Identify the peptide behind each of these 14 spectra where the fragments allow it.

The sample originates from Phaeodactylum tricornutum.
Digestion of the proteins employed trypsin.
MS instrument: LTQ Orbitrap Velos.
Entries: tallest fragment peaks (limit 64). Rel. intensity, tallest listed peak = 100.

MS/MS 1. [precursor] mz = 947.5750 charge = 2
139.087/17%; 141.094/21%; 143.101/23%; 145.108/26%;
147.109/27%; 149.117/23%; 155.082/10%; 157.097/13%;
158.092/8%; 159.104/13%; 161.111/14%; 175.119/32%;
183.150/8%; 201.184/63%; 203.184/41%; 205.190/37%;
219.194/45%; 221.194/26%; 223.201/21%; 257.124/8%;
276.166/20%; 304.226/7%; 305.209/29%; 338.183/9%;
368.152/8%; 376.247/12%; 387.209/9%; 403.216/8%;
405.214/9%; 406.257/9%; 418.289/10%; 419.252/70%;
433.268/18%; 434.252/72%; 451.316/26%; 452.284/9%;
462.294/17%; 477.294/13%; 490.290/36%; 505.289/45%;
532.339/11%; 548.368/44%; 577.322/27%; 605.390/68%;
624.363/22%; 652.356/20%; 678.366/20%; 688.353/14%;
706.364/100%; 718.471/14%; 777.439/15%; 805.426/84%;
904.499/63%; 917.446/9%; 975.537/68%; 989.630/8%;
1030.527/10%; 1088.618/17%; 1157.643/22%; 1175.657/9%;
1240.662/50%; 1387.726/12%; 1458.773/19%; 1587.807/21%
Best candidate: [+304.2054]-NASEVVALSIGPK[+304.2054] via the M+1 peak - 99%
Theoretical neutral mass: 1892.1192 Da; Share of listed intensity explained: 46%; From protein: Electron transfer flavoprotein alpha/beta-subunit N-terminal domain-containing protein (PTTT1_LOCUS5013, A0A8J9WZ71); Order not shown by the fragments: none
Labelled peaks: internal-GP = 155.082, tag ion = 305.209, b(1) = 419.252, y(1) = 451.316, a(2) = 462.294, b(2) = 490.290, y(2) = 548.368, b(3) = 577.322, y(3) = 605.390, a(4) = 678.366, b(4)-H2O = 688.353, b(4) = 706.364, y(4) = 718.471, a(5) = 777.439, b(5) = 805.426, b(6) = 904.499, b(7) = 975.537, y(7) = 989.630, b(8) = 1088.618, b(9)-H2O = 1157.643, b(9) = 1175.657

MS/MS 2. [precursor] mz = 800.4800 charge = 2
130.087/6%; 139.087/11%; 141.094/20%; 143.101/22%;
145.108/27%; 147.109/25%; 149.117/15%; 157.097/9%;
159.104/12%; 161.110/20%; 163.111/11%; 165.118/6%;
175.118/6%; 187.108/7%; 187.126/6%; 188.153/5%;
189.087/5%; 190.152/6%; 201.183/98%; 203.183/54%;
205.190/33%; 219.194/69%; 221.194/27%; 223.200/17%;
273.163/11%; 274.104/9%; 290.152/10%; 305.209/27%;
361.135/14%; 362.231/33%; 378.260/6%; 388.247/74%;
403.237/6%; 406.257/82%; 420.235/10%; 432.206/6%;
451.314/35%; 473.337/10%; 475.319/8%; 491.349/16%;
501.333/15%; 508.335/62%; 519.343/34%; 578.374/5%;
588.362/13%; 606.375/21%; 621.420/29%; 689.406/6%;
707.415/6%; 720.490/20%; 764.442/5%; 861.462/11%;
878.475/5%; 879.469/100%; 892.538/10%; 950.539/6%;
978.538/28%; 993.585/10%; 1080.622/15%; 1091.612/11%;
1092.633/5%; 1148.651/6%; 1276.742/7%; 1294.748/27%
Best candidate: [+304.2054]-TISTGDVLGK[+304.2054] via the M+1 peak - 99%
Theoretical neutral mass: 1597.9500 Da; Share of listed intensity explained: 46%; From protein: Cathepsin propeptide inhibitor domain-containing protein (PTTT1_LOCUS477, A0A8J9S156); Order not shown by the fragments: none
Labelled peaks: internal-ST = 189.087, internal-TGD = 274.104, tag ion = 305.209, internal-STGD = 361.135, a(1) = 378.260, b(1) = 406.257, y(1) = 451.314, a(2) = 491.349, b(2)-H2O = 501.333, y(2) = 508.335, b(2) = 519.343, a(3) = 578.374, b(3)-H2O = 588.362, b(3) = 606.375, y(3) = 621.420, b(4)-H2O = 689.406, b(4) = 707.415, y(4) = 720.490, b(5) = 764.442, b(6)-H2O = 861.462, b(6) = 879.469, y(6) = 892.538, a(7) = 950.539, b(7) = 978.538, y(7) = 993.585, y(8) = 1080.622, b(8) = 1091.612, b(9) = 1148.651

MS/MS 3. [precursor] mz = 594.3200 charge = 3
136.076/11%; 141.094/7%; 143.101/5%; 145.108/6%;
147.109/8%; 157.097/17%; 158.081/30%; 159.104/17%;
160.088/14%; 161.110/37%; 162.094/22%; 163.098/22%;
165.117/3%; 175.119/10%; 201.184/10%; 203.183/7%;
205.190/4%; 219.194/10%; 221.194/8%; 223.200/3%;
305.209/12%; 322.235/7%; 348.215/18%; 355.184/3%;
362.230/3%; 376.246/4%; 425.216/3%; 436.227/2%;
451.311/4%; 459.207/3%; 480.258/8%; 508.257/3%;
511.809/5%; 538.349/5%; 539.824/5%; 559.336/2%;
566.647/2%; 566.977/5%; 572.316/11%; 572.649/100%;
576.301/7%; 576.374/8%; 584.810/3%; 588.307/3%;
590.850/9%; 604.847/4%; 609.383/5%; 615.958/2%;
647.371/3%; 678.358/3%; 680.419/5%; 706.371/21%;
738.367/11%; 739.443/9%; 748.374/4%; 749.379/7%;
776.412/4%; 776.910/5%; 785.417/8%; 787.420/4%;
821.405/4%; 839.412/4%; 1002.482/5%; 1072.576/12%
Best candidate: [+304.2054]-GNK[+304.2054]NWM[+15.9949]YSR via the M+1 peak - 45%
Labelled peaks: Imm-Y = 136.076, y(1) = 175.119, tag ion = 305.209, b(1) = 362.230, y(3) = 425.216, b(4) 2+ = 511.809, parent-CH4SO 3+ = 572.649, parent-NH3 3+ = 588.307, b(5) 2+ = 604.847, b(6) 2+ = 678.358

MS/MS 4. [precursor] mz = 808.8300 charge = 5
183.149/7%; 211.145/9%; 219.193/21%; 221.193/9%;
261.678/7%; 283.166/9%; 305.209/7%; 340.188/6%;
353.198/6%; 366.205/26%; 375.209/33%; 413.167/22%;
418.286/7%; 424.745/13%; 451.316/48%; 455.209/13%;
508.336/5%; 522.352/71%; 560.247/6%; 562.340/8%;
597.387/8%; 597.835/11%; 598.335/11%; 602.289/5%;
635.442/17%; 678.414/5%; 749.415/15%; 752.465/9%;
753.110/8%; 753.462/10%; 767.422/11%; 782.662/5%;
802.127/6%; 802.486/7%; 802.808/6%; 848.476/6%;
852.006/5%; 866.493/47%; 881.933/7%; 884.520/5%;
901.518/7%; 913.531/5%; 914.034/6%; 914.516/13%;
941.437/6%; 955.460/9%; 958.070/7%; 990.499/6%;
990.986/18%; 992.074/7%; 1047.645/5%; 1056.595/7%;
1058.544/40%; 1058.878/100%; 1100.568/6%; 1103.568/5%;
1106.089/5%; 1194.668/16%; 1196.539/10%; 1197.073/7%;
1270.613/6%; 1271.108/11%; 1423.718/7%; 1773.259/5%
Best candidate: [+304.2054]-LM[+15.9949]TTVPLEDFGPWEEK[+304.2054]EFAPEADFLAK[+304.2054] via the M+1 peak - 60%
Labelled peaks: y(2) 2+ = 261.678, tag ion = 305.209, internal-PLE = 340.188, internal-PEAD = 413.167, y(1) = 451.316, internal-PLED = 455.209, y(2) = 522.352, y(8) 2+ = 597.835, y(8) 2+ 13C = 598.335, y(3) = 635.442, b(4)-H2O = 749.415, b(4) = 767.422, b(5)-H2O = 848.476, b(5) = 866.493, y(22) 3+ = 1058.544, y(22) 3+ 13C = 1058.878, internal-PWEEK[+304.2054]E = 1103.568, y(8) = 1194.668

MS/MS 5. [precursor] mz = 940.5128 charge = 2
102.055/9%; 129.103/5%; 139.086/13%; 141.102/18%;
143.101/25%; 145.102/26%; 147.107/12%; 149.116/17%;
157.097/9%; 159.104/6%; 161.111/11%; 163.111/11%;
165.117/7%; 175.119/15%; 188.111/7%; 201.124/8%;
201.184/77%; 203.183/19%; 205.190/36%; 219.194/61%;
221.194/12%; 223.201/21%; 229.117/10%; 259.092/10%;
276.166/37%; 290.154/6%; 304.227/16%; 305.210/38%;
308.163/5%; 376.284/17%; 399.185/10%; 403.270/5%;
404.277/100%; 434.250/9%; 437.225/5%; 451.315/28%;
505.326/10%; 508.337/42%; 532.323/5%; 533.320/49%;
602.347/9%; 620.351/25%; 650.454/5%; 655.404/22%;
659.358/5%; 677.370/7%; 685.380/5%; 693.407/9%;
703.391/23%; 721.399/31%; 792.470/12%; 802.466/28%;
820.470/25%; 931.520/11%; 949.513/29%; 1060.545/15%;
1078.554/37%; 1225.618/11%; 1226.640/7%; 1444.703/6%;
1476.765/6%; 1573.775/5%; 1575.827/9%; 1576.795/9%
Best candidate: [+304.2054]-VQ[+0.9840]STVEEFFGK[+304.2054] - 99%
Theoretical neutral mass: 1879.0189 Da; Share of listed intensity explained: 52%; From protein: Molecular chaperone DnaK (PTTT1_LOCUS3338, A0A8J9T522); Order not shown by the fragments: none
Labelled peaks: Imm-E = 102.055, internal-TV = 201.124, internal-VE = 229.117, internal-EE = 259.092, tag ion = 305.210, a(1) = 376.284, b(1) = 404.277, y(1) = 451.315, a(2) = 505.326, y(2) = 508.337, b(2) = 533.320, b(3)-H2O = 602.347, b(3) = 620.351, y(3) = 655.404, a(4) = 693.407, b(4)-H2O = 703.391, b(4) = 721.399, a(5) = 792.470, y(4) = 802.466, b(5) = 820.470, y(5) = 931.520, b(6) = 949.513, y(6) = 1060.545, b(7) = 1078.554, b(8) = 1225.618, y(10) = 1476.765

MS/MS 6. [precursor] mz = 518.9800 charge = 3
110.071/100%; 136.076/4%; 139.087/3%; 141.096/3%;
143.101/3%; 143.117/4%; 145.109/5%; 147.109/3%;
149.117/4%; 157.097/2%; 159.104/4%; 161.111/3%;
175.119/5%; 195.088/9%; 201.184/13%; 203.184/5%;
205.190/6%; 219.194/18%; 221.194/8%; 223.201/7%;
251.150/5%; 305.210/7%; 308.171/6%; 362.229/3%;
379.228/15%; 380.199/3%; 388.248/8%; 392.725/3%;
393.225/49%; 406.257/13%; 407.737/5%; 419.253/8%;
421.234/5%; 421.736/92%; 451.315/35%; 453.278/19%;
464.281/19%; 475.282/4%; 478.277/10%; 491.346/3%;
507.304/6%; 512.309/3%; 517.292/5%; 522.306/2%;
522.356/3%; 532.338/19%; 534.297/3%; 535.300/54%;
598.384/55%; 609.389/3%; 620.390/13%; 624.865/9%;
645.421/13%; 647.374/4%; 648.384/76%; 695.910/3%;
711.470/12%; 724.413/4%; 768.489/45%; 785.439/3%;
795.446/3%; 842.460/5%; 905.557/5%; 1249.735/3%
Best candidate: [+304.2054]-TELHGIFK[+304.2054] via the M+2 peak - 99%
Theoretical neutral mass: 1551.9234 Da; Share of listed intensity explained: 72%; From protein: Eukaryotic translation initiation factor 3 subunit D (PTTT1_LOCUS9640, A0A8J9S1W0); Order not shown by the fragments: none
Labelled peaks: Imm-H = 110.071, internal-HG = 195.088, internal-LH = 251.150, tag ion = 305.210, internal-LHG = 308.171, b(4) 2+ = 393.225, b(1) = 406.257, b(5) 2+ = 421.736, y(1) = 451.315, y(5) 2+ = 453.278, b(6) 2+ = 478.277, a(2) = 507.304, parent-H2O 3+ = 512.309, b(2)-H2O = 517.292, b(2) = 535.300, y(2) = 598.384, a(3) = 620.390, b(3) = 648.384, y(3) = 711.470, y(4) = 768.489, b(4) = 785.439, b(5) = 842.460, y(5) = 905.557

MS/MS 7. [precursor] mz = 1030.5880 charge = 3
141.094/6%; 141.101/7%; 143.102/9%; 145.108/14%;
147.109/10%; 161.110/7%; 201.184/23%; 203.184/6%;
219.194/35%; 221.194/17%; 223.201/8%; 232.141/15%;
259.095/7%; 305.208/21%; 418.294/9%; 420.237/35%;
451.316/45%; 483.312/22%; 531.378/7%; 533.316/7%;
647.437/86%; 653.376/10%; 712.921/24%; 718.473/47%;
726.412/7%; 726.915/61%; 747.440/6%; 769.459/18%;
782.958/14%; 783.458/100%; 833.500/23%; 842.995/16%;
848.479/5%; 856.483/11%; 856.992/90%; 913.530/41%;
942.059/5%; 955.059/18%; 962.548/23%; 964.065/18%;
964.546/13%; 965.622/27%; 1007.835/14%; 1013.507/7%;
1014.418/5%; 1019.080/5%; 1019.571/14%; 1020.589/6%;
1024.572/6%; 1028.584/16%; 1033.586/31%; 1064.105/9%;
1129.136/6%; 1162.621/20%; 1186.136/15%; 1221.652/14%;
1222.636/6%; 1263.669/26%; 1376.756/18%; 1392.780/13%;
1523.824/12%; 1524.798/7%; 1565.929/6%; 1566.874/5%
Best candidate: [+304.2054]-DLK[+304.2054]PENFLFLTEAEDAPVK[+304.2054] via the M+1 peak - 99%
Theoretical neutral mass: 3087.7260 Da; Share of listed intensity explained: 68%; From protein: Uncharacterized protein (PHATRDRAFT_25067, B7FR38); Order not shown by the fragments: P4-N6, P17-V18
Labelled peaks: b(1) = 420.237, y(1) = 451.316, b(3) 2+ = 483.312, b(2) = 533.316, y(3) = 647.437, b(6) 2+ = 653.376, y(4) = 718.473, b(7) 2+ = 726.915, b(8) 2+ = 783.458, y(5) = 833.500, b(9)-NH3 2+ = 848.479, b(9) 2+ = 856.992, b(10) 2+ = 913.530, b(11)-H2O 2+ = 955.059, y(6) = 962.548, b(11) 2+ = 964.065, b(3) = 965.622, b(12)-H2O 2+ = 1019.571, parent-NH3 3+ = 1024.572, b(12) 2+ = 1028.584, y(7) = 1033.586, b(13) 2+ = 1064.105, y(8) = 1162.621, b(15) 2+ = 1186.136, b(16) 2+ = 1221.652, y(9) = 1263.669, y(10) = 1376.756, y(11) = 1523.824, b(8) = 1565.929

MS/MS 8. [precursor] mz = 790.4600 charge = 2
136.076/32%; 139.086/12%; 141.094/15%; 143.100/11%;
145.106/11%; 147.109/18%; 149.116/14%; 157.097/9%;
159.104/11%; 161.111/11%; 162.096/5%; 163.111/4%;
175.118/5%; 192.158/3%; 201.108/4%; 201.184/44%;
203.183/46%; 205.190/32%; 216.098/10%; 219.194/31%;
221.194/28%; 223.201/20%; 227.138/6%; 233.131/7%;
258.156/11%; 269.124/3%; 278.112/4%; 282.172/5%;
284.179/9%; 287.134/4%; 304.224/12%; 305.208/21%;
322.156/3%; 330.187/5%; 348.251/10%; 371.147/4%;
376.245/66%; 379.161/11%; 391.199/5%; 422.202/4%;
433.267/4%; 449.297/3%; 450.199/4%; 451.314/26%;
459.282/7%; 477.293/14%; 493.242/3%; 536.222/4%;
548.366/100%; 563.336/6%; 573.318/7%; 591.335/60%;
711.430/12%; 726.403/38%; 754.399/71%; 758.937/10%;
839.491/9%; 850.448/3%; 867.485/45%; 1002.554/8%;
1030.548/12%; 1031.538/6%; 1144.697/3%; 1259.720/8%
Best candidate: [+304.2054]-ATNYLYPK[+304.2054] via the M+2 peak - 99%
Theoretical neutral mass: 1576.9075 Da; Share of listed intensity explained: 56%; From protein: Stearoyl-ACP desaturase (SAD, A0A1P8BJV2); Order not shown by the fragments: none
Labelled peaks: Imm-Y = 136.076, internal-TN = 216.098, internal-NY = 278.112, tag ion = 305.208, a(1) = 348.251, b(1) = 376.245, internal-TNY = 379.161, a(2) = 449.297, y(1) = 451.314, b(2)-H2O = 459.282, b(2) = 477.293, y(2) = 548.366, a(3) = 563.336, b(3)-H2O = 573.318, b(3) = 591.335, y(3) = 711.430, a(4) = 726.403, b(4) = 754.399, a(5) = 839.491, b(5)-NH3 = 850.448, b(5) = 867.485, a(6) = 1002.554, b(6) = 1030.548

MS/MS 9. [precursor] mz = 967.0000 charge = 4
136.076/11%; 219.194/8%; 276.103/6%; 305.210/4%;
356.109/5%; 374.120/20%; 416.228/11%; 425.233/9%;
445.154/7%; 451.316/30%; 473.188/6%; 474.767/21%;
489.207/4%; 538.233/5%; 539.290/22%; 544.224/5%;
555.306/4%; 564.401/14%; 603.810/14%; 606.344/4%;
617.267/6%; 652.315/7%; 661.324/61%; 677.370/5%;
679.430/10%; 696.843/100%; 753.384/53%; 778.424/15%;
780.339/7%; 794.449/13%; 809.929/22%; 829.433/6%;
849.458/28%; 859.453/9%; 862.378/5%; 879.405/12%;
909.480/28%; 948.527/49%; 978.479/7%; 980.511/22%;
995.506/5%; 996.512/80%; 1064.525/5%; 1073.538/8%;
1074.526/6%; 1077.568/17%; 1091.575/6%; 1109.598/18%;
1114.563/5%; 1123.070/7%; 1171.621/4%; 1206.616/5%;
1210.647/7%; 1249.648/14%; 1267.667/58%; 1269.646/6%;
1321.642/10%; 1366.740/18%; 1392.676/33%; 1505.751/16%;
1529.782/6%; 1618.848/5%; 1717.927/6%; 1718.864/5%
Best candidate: [+304.2054]-TAEATAVEEDAILVGNAVM[+15.9949]QYVGTLSDDDLK[+304.2054] via the M+2 peak - 98%
Theoretical neutral mass: 3861.9655 Da; Share of listed intensity explained: 58%; From protein: Uncharacterized protein (PHATRDRAFT_46079, B7FZZ5); Order not shown by the fragments: T1-E3, G15-M19
Labelled peaks: Imm-Y = 136.076, internal-M[+15.9949]Q = 276.103, tag ion = 305.210, internal-EED-H2O = 356.109, internal-EED = 374.120, internal-EEDA = 445.154, y(1) = 451.316, internal-VEED = 473.188, internal-VM[+15.9949]QY = 538.233, y(7) 2+ = 555.306, y(2) = 564.401, b(3) = 606.344, b(4) = 677.370, y(3) = 679.430, b(5) = 778.424, y(4) = 794.449, y(12) 2+ = 829.433, b(6) = 849.458, y(5) = 909.480, b(7) = 948.527, y(6) = 996.512, y(17)-H2O 2+ = 1064.525, y(17) 2+ = 1073.538, b(8) = 1077.568, y(7)-H2O = 1091.575, y(7) = 1109.598, y(18)-NH3 2+ = 1114.563, y(18) 2+ = 1123.070, b(9) = 1206.616, y(8) = 1210.647, y(9)-H2O = 1249.648, y(9) = 1267.667, b(10) = 1321.642, y(10) = 1366.740, b(11) = 1392.676, b(12) = 1505.751, y(11) = 1529.782, b(13) = 1618.848, b(14) = 1717.927

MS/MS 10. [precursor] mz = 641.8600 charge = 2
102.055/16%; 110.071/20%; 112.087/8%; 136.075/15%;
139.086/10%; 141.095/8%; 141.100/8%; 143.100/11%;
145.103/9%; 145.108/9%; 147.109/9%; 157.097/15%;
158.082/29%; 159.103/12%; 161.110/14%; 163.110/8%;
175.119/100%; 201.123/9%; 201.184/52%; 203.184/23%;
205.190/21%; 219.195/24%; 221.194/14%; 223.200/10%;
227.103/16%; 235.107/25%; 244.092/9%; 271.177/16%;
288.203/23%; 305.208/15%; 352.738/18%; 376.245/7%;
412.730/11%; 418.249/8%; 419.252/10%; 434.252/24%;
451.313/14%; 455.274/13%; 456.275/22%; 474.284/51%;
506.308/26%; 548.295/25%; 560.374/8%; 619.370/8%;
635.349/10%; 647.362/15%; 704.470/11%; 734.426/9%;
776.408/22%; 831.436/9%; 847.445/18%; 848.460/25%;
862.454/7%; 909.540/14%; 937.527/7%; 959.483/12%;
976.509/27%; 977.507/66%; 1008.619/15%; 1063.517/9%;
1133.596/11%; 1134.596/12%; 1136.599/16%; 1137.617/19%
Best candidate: [+304.2054]-ENVEAFLR via the M+1 peak - 99%
Theoretical neutral mass: 1280.7032 Da; Share of listed intensity explained: 40%; From protein: FIST C-domain domain-containing protein (PTTT1_LOCUS23057, A0A8J9SM02); Order not shown by the fragments: none
Labelled peaks: Imm-E = 102.055, Imm-R-NH3 = 112.087, y(1) = 175.119, y(2)-NH3 = 271.177, y(2) = 288.203, y(3)-NH3 = 418.249, b(1) = 434.252, y(4) = 506.308, b(2) = 548.295, a(3) = 619.370, y(5) = 635.349, b(3) = 647.362, y(6) = 734.426, b(4) = 776.408, y(7)-NH3 = 831.436, b(5) = 847.445, y(7) = 848.460, b(6)-H2O = 976.509, b(6)-H2O 13C = 977.507

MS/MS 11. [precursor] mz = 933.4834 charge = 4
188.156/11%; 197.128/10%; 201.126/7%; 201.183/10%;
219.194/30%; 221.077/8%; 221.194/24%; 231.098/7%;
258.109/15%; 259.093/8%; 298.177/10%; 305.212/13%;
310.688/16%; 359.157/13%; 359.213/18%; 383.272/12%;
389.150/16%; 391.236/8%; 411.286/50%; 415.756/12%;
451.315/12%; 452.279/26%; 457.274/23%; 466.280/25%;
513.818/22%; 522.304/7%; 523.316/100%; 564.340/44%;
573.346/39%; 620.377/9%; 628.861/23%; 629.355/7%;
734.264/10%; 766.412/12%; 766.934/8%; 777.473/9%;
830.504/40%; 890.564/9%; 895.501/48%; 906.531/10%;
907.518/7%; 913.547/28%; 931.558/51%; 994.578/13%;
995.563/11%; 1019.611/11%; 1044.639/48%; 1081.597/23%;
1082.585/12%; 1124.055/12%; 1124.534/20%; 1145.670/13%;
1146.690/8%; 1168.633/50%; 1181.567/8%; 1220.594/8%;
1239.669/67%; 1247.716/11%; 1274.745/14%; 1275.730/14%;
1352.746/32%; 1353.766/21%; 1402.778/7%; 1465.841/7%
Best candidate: [+304.2054]-FAPPLTITEQETDEC[+57.0215]LDIIASSVK[+304.2054]ELDS via the M+1 peak - 98%
Theoretical neutral mass: 3728.9168 Da; Share of listed intensity explained: 51%; From protein: Ornithine aminotransferase (PTTT1_LOCUS13714, A0A8J9SIF5); Order not shown by the fragments: P4-L5, E11-D17, K24-L26, D27-S28
Labelled peaks: y(2) = 221.077, internal-TE = 231.098, internal-EQ = 258.109, tag ion = 305.212, internal-TEQ = 359.157, internal-C[+57.0215]LD = 389.150, b(1) = 452.279, b(2) = 523.316, b(3) = 620.377, b(5) = 830.504, y(5) = 895.501, b(6)-H2O = 913.547, b(6) = 931.558, y(6) = 994.578, b(7) = 1044.639, y(7) = 1081.597, b(8) = 1145.670, y(8) = 1168.633, y(9) = 1239.669, b(9) = 1274.745, y(10) = 1352.746, b(10) = 1402.778, y(11) = 1465.841

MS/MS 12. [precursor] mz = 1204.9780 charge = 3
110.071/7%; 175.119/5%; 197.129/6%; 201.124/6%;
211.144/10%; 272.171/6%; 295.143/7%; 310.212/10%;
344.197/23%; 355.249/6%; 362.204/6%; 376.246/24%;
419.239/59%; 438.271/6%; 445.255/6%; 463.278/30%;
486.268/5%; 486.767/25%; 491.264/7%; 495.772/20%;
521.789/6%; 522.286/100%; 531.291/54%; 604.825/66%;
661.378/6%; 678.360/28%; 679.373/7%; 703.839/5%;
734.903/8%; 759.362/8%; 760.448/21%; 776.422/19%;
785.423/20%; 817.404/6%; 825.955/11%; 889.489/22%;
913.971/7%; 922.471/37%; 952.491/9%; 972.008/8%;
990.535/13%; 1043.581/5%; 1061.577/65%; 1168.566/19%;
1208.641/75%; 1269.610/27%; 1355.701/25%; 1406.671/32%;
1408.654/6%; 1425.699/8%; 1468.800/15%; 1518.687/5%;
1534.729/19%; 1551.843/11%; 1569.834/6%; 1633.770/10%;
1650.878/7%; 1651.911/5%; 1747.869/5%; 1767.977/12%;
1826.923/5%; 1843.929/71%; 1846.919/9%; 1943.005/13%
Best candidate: [+304.2054]-ASPTVETAFFLTVVPIVQHTSETFVADFPR via the M+2 peak - 99%
Theoretical neutral mass: 3609.9026 Da; Share of listed intensity explained: 64%; From protein: MPN domain-containing protein (PTTT1_LOCUS44252, A0A8J9TKL9); Order not shown by the fragments: P3-T4, P15-I16, S21-E22, T23-D27
Labelled peaks: Imm-H = 110.071, y(1) = 175.119, internal-VP = 197.129, internal-TV = 201.124, internal-PI = 211.144, y(2) = 272.171, internal-FF = 295.143, internal-VPI = 310.212, internal-FLT-H2O = 344.197, internal-FLT = 362.204, b(1) = 376.246, y(3) = 419.239, internal-PIVQ = 438.271, b(2) = 463.278, b(4) = 661.378, y(12) 2+ = 703.839, y(13)-NH3 2+ = 759.362, b(5) = 760.448, y(14) 2+ = 817.404, b(6) = 889.489, y(16)-NH3 2+ = 913.971, y(16) 2+ = 922.471, y(8) = 952.491, y(17) 2+ = 972.008, b(7) = 990.535, b(8)-H2O = 1043.581, b(8) = 1061.577, y(10) = 1168.566, b(9) = 1208.641, y(11) = 1269.610, b(10) = 1355.701, y(12) = 1406.671, b(11) = 1468.800, y(13) = 1534.729, b(12)-H2O = 1551.843, b(12) = 1569.834, y(14) = 1633.770, b(13)-H2O = 1650.878, b(14) = 1767.977, y(16)-NH3 = 1826.923, y(16) = 1843.929, y(17) = 1943.005

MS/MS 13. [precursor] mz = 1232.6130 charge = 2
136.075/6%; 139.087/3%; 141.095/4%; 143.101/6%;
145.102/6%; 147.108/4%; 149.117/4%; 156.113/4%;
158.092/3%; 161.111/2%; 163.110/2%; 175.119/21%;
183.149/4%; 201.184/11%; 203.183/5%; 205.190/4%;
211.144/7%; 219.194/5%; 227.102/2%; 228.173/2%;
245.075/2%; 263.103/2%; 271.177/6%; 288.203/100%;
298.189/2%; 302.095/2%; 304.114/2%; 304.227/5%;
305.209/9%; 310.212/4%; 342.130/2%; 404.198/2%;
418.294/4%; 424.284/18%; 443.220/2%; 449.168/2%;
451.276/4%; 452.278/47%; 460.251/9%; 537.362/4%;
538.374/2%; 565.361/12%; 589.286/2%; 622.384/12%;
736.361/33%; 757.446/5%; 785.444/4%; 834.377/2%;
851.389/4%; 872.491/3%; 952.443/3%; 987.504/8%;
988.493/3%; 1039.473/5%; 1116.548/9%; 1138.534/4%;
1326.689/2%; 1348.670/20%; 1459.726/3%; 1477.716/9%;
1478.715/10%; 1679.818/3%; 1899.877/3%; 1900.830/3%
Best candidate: [+304.2054]-FLGYSDEPLVSTDFEGDLR - 99%
Theoretical neutral mass: 2463.2112 Da; Share of listed intensity explained: 78%; From protein: Glyceraldehyde-3-phosphate dehydrogenase (GapC1, Q9M7R4); Order not shown by the fragments: P8-L9, G16-D17
Labelled peaks: Imm-Y = 136.075, y(1)-NH3 = 158.092, y(1) = 175.119, internal-PL-CO = 183.149, internal-PL = 211.144, internal-EP = 227.102, internal-DE = 245.075, internal-DF = 263.103, y(2)-NH3 = 271.177, y(2) = 288.203, internal-STD = 304.114, internal-PLV = 310.212, internal-DEP = 342.130, a(1) = 424.284, y(4)-NH3 = 443.220, internal-DFEG = 449.168, b(1) = 452.278, y(4) = 460.251, a(2) = 537.362, b(2) = 565.361, y(5) = 589.286, b(3) = 622.384, y(6) = 736.361, b(4) = 785.444, y(7) = 851.389, b(5) = 872.491, y(8) = 952.443, b(6) = 987.504, y(9) = 1039.473, b(7) = 1116.548, y(10) = 1138.534, b(9) = 1326.689, y(12) = 1348.670, y(13)-H2O = 1459.726, y(13) = 1477.716, y(13) 13C = 1478.715, y(17) = 1899.877

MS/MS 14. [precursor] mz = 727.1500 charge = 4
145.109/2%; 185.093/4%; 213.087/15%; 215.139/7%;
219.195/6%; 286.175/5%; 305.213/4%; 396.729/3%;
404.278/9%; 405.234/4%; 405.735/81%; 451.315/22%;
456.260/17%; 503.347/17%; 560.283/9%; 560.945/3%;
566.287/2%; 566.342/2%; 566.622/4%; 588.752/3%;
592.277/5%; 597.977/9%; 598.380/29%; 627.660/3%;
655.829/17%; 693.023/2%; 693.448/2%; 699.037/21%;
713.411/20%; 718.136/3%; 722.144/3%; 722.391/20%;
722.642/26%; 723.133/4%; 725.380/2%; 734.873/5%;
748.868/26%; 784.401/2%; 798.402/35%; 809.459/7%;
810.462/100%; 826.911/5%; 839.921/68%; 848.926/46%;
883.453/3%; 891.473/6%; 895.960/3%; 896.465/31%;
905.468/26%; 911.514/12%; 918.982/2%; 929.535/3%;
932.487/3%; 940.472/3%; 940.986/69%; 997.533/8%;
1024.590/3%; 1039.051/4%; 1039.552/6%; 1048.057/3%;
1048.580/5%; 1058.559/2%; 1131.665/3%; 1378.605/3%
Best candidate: [+304.2054]-VVPAEEEHDWVTLALTPDFK[+304.2054] via the M+1 peak - 99%
Theoretical neutral mass: 2903.5530 Da; Share of listed intensity explained: 84%; From protein: isoleucine--tRNA ligase (PTTT1_LOCUS22731, A0A8J9X4S7); Order not shown by the fragments: P3-E6, H8-D9
Labelled peaks: internal-PD-CO = 185.093, internal-PD = 213.087, internal-TL = 215.139, internal-TLA = 286.175, tag ion = 305.213, y(4)-H2O 2+ = 396.729, b(1) = 404.278, y(4) 2+ = 405.735, y(1) = 451.315, y(5) 2+ = 456.260, b(2) = 503.347, y(2) = 598.380, b(9) 2+ = 655.829, y(3) = 713.411, parent-H2O 4+ = 722.391, parent-NH3 4+ = 722.642, b(10) 2+ = 748.868, b(11) 2+ = 798.402, y(4) = 810.462, b(12)-H2O 2+ = 839.921, b(12) 2+ = 848.926, b(13)-H2O 2+ = 896.465, b(13) 2+ = 905.468, y(5) = 911.514, b(6) = 929.535, b(14) 2+ = 940.986, b(15) 2+ = 997.533, y(6) = 1024.590, b(16)-H2O 2+ = 1039.051, b(16)-H2O 2+ 13C = 1039.552, b(16) 2+ = 1048.057, b(7) = 1058.559